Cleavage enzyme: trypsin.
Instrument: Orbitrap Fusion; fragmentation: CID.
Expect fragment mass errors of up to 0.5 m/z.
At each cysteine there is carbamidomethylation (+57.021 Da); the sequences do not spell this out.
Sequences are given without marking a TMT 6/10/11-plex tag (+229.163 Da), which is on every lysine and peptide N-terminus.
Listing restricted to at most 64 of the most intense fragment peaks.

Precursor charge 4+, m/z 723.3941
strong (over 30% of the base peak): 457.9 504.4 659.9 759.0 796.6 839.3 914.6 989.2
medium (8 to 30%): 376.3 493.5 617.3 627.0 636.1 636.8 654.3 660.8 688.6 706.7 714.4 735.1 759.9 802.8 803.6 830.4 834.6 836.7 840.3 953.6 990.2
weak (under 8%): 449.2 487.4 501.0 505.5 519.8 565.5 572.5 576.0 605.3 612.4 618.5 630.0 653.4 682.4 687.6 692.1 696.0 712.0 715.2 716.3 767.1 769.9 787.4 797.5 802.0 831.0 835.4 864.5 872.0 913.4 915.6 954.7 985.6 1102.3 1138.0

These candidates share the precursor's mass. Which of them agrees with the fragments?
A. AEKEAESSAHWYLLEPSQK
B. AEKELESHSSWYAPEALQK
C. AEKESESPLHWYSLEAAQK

B: AEKELESHSSWYAPEALQK. b and y ions matched: 12 for A, 23 for B and 10 for C.

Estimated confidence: confident
Annotation: 376.3 y1 | 457.9 y6(2+) | 493.5 y7(2+) | 504.4 y2 | 505.5 y2+i | 617.3 y3 | 618.5 y3+i | 636.1 b12(3+) | 659.9 b13(3+) | 688.6 y4 | 735.1 b15(3+) or b9(2+) | 759.0 b16(3+) | 796.6 b17(3+) | 839.3 b18(3+) | 872.0 b11(2+) | 914.6 y6 | 915.6 y6+i | 953.6 b12(2+) | 985.6 y7 | 989.2 b13(2+)